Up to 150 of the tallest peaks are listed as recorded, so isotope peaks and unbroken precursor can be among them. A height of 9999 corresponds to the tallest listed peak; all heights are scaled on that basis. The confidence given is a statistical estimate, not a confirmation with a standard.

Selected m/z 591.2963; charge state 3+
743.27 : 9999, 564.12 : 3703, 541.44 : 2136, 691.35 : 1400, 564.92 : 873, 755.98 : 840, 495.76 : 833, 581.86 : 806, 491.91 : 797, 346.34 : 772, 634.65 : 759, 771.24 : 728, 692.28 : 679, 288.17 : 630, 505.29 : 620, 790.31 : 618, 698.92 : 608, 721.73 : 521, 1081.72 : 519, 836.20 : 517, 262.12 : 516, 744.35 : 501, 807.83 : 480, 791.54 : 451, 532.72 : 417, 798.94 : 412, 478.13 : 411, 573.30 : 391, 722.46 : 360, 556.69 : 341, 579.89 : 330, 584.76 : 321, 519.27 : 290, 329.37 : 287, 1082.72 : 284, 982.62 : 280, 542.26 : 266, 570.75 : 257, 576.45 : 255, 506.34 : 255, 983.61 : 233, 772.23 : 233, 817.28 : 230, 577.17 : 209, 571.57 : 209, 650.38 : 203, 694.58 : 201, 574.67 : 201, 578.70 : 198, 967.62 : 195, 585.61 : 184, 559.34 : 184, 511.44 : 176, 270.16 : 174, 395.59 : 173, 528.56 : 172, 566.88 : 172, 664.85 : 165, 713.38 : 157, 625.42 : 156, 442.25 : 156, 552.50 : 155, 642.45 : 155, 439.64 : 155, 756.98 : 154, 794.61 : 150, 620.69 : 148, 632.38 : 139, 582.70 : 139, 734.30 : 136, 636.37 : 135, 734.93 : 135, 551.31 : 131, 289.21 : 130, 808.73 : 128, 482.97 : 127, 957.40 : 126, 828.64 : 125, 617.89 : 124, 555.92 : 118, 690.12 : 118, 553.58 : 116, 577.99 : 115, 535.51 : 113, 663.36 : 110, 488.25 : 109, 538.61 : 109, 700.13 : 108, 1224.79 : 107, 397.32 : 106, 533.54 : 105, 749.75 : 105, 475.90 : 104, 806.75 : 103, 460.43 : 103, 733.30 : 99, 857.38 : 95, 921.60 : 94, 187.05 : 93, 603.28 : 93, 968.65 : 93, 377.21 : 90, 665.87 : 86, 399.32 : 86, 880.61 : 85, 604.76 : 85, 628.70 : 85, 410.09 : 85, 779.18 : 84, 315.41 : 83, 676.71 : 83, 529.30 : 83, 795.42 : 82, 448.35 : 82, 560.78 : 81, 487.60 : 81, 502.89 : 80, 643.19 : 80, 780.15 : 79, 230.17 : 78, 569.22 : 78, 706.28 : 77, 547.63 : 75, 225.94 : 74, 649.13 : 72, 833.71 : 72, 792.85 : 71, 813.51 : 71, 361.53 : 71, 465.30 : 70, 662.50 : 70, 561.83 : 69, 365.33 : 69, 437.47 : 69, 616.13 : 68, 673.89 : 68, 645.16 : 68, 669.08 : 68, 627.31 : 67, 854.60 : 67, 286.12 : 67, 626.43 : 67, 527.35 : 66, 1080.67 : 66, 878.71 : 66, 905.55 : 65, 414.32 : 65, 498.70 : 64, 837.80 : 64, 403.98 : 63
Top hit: TGEPLYHALVWQDSR
How sure: 0.99
Other contenders: none
Elemental formula: C80H118N22O24
Cleavages seen: 7 of 14
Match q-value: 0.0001
Protein's organism: Eubacterium limosum
Order taken from the database: G2-E3, L5-L9, Q12-D13, S14-R15
Assigned peaks:
ion	m/z
y2	262.12
b3	288.17
y5^2+	346.34
b9^2+	491.91
y12^3+	495.76
y4	505.29
y4 13C	506.34
b10^2+	541.44
y5	691.35
y5 13C	692.28
y11^2+	694.58
y12^2+	743.27
b13^2+	755.98
y14^2+	836.20
b9	982.62
b10	1081.72
b10 13C	1082.72

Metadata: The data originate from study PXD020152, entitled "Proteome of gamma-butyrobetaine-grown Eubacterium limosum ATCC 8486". The specimen is from Eubacterium limosum. For digestion, trypsin was used. MS instrument: Orbitrap Fusion. Low-resolution MS/MS; allow 0.5 m/z on fragment masses.